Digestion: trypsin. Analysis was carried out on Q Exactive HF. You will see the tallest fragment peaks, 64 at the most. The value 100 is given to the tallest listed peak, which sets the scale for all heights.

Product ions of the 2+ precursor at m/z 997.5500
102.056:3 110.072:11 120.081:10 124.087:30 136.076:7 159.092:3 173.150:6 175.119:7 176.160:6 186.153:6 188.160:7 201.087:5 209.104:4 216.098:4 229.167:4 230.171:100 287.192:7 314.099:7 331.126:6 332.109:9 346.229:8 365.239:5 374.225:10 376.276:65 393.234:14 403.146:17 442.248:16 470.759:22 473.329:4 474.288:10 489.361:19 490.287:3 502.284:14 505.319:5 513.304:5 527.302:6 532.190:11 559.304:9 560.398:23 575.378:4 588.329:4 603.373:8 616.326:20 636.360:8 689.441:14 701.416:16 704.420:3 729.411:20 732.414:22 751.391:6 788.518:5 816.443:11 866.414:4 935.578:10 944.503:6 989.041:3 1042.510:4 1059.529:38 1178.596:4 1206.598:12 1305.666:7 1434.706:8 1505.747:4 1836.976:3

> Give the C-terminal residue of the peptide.
K = lysine.

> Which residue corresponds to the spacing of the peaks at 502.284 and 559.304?
The residue matching the gap of 57.020 is glycine (G), residue mass 57.021.

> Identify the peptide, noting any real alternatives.
(+229.16)-GSQGGLSQDFVEALK(+229.16) - 90%

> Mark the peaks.
y1 at 376.276; y2 at 489.361; y3 at 560.398; y4 at 689.441; y6 at 935.578; b1 at 287.192; b2 at 374.225; b3 at 502.284; b4 at 559.304; b5 at 616.326; b6 at 729.411; b7 at 816.443; b8 at 944.503; b9 at 1059.529; b10 at 1206.598; b11 at 1305.666; b12 at 1434.706; b13 at 1505.747; b9-NH3 at 1042.510; a2 at 346.229; a3 at 474.288; a5 at 588.329; a6 at 701.416; a10 at 1178.596; parent-NH3++ at 989.041; internal EA at 201.087; internal SQ at 216.098; internal SQD at 331.126; E immonium at 102.056; F immonium at 120.081; whole tag at 230.171